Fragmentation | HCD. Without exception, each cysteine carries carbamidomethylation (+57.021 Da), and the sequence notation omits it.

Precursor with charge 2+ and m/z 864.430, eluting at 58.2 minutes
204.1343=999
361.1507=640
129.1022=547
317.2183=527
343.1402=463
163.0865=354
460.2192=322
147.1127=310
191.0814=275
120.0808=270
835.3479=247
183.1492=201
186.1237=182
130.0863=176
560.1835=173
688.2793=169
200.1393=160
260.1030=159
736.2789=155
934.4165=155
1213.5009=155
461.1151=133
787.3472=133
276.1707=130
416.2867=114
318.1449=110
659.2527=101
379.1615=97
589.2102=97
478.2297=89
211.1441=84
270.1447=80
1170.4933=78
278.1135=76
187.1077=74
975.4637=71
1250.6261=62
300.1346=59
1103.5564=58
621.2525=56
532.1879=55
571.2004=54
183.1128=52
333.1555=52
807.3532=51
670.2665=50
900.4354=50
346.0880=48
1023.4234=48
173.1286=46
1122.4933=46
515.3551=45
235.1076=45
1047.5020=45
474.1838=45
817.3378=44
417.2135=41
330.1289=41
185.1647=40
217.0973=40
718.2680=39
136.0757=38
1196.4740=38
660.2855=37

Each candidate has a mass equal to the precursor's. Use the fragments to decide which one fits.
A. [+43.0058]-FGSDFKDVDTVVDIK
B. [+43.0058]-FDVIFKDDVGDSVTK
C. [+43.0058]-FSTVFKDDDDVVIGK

Best fit: C
Matched b and y ions stand at 2 for A, 2 for B and 13 for C.

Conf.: 0.99
Ions assigned: 120.08 imm(F), 129.10 y1-H2O+, 130.09 y1-NH3+, 147.11 y1+, 163.09 a1+, 186.12 y2-H2O+, 187.11 y2-NH3+, 191.08 b1+, 204.13 y2+, 260.10 b2-H2O+, 276.17 int. FK, 278.11 b2+, 317.22 y3+, 330.13 int. DDV, 346.09 int. DDD, 361.15 b3-H2O+, 379.16 b3+, 416.29 y4+, 460.22 b4-H2O+, 461.12 int. DDDD, 474.18 int. KDDD, 478.23 b4+, 515.36 y5+, 975.46 y9+, 1103.56 y10+, 1196.47 b10-NH3+, 1213.50 b10+, 1250.63 y11+